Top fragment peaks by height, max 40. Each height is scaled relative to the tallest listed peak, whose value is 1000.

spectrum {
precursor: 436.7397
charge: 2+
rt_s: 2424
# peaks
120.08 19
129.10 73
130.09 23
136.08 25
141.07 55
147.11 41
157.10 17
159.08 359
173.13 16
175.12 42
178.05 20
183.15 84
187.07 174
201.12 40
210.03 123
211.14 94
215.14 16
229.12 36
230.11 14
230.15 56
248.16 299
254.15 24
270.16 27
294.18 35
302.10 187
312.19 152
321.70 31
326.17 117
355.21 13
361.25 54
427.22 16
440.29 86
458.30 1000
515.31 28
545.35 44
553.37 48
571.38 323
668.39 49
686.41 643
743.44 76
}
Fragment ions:
m/z 147.11: y(1)
m/z 248.16: y(2)
m/z 361.25: y(3)
m/z 458.30: y(4)
m/z 571.38: y(5)
m/z 686.41: y(6)
m/z 187.07: b(2)
m/z 302.10: b(3)
m/z 129.10: y(1)-H2O
m/z 130.09: y(1)-NH3
m/z 230.15: y(2)-H2O
m/z 440.29: y(4)-H2O
m/z 553.37: y(5)-H2O
m/z 668.39: y(6)-H2O
m/z 159.08: a(2)
m/z 183.15: int(LP-CO)
m/z 201.12: int(DL-CO)
m/z 211.14: int(LP)
m/z 215.14: int(IT)
m/z 229.12: int(DL)
m/z 294.18: int(PIT-H2O)
m/z 312.19: int(PIT)
m/z 326.17: int(DLP)
Proposed peptides:
1. DADLPITK (99%)
Molecular formula: C38H65N9O14 | Calculated monoisotopic mass: 871.4651 Da | Matched intensity: 87% | Backbone bonds with an ion: 6 of 7 | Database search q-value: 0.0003

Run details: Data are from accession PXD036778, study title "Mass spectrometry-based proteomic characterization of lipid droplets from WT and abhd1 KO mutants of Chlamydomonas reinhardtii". The sample derives from Chlamydomonas reinhardtii. Lipid droplets isolated by sucrose gradient flotation from French-press lysed N-starved cells, detergent and salt washed, trypsin digested, nanoLC-MS/MS on Q Exactive HF, label-free. Recorded for this sample: material: isolated lipid droplets; treatment: nitrogen starvation; genotype: wild type. Protease used: trypsin. Acquisition instrument: Q Exactive HF.